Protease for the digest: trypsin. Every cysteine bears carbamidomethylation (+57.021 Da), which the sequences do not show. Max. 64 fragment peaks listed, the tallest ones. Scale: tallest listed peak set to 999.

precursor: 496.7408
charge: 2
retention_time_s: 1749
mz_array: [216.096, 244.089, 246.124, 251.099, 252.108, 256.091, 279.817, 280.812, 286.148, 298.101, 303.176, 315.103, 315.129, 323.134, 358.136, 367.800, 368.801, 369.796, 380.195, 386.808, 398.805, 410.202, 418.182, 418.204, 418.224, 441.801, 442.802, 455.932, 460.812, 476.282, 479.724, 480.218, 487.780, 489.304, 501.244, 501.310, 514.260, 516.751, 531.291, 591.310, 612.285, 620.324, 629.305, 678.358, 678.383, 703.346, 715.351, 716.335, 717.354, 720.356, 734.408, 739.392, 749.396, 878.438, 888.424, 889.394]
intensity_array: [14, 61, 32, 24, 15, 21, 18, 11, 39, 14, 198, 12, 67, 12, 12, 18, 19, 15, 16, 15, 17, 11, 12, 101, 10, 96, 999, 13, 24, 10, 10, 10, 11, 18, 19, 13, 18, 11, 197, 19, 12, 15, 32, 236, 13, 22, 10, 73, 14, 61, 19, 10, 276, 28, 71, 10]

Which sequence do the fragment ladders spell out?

The precursor, m/z 496.7408 with charge state 2+, has neutral mass 991.467 Da.

The y ladder begins at 19.018 (water plus a proton) and is read from the C-terminus:
y2 303.176: +284.158 = a gap (could be Q + R, in either order)
y3 418.204: +115.028 = D
y4 531.291: +113.087 = L/I
y5 678.358: +147.067 = F
y6 749.396: +71.038 = A
y7 878.438: +129.042 = E
Delta mass, final y ion to intact peptide (MH+): 114.04 = N

Reading from the N-terminal end, the b series starts at a proton (1.007):
b2 244.089: +243.082 = a gap (could be D + Q, or E + N, or G + W, in either order)
b3 315.129: +71.040 = A

Reading, N- to C-terminus: NEAFLD[284.158 Da] (unresolved stretches are given as masses). I and L are not distinguished.

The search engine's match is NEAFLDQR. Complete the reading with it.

QR weighs 284.160, for the gap of 284.158.
Calculated mass 991.472 Da; observed 991.467 Da.

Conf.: 99%
Marked peaks: y6 = 749.396, y5 = 678.358, y2 = 303.176, y4 = 531.291, y3 = 418.204, b3 = 315.129, b2 = 244.089, y2-NH3 = 286.148, y7 = 878.438, y4-NH3 = 514.260, a2 = 216.096, b3-NH3 = 298.101